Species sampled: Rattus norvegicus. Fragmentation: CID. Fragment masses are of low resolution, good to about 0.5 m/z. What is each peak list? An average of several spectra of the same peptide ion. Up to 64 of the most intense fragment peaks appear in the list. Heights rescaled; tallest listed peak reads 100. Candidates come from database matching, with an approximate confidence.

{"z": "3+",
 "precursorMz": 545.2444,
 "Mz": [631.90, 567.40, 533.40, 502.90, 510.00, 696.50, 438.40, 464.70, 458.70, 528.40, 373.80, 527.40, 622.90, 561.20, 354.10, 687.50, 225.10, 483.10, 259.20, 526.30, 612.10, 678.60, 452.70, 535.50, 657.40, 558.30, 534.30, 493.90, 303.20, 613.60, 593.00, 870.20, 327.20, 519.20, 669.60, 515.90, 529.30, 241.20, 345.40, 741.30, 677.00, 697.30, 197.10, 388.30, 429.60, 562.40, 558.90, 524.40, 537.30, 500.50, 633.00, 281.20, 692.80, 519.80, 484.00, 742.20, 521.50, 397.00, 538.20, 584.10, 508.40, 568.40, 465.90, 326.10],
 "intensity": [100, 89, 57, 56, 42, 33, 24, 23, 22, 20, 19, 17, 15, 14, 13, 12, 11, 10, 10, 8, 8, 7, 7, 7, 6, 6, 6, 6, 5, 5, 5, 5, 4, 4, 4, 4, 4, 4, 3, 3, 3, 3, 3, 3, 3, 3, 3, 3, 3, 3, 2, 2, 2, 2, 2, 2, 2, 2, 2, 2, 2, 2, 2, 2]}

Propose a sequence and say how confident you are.
ELEEEEEGKEEQR
Reliability: 99%
Not ruled out: none

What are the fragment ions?
303.20: y2
561.20: y4
373.80: y6^2+
438.40: y7^2+
502.90: y8^2+
567.40: y9^2+
631.90: y10^2+
696.50: y11^2+
537.30: b9^2+
622.90: y10-18^2+
687.50: y11-18^2+
458.70: y11-18^3+
225.10: b2-18
354.10: b3-18
483.10: b4-18
528.40: b9-18^2+
484.00: b4-18 isotope

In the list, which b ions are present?
b9.

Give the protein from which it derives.
Phosducin-like protein 3 (Pdcl3, Q4KLJ8), residues 28 to 40.

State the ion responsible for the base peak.
The ion y10^2+ accounts for m/z 631.90: the last 10 residues (EEEEGKEEQR), charge 2+.

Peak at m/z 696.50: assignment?
That's y11^2+ at m/z 696.50, in other words the last 11 residues (EEEEEGKEEQR), charge 2+.